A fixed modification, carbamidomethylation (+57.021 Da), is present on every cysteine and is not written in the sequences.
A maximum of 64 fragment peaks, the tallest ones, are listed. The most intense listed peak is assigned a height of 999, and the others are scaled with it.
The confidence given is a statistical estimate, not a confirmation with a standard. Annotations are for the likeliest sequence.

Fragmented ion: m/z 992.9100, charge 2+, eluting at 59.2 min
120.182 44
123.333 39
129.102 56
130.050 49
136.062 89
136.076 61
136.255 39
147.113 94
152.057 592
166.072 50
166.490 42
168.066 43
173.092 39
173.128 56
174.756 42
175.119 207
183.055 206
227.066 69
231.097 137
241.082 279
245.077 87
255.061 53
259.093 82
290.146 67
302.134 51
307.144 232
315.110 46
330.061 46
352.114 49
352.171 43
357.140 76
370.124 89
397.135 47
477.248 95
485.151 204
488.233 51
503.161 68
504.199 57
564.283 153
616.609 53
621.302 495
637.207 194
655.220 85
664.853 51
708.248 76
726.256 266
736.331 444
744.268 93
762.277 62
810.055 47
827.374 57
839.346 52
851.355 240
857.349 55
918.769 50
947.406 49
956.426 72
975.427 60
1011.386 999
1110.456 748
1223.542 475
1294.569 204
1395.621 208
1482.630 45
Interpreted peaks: 129.10 y1-H2O, 147.11 y1, 173.09 int. TA, 227.07 int. ED-H2O, 231.10 a2, 241.08 b2-H2O, 245.08 int. ED, 259.09 b2, 307.14 y2, 370.12 b3-H2O, 477.25 y4, 485.15 b4-H2O, 503.16 b4, 564.28 y5, 621.30 y6, 736.33 y7, 744.27 b7-H2O, 762.28 b7, 851.36 y8, 857.35 b8-H2O, 956.43 b9-H2O, 1011.39 y9, 1110.46 y10, 1223.54 y11, 1294.57 y12, 1395.62 y13
Call: EEEDSTALVCDN[Deamidated]GSGLCK
Reliability: confident
Formula: C77H125N21O36S2 | Theoretical neutral mass: 1983.8038 Da | Mass error: +0.9 ppm | Precursor neutral mass: 1983.805 Da

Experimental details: organism=Homo sapiens. Recorded for this sample: method: Q Exactive. Fragmentation type: HCD.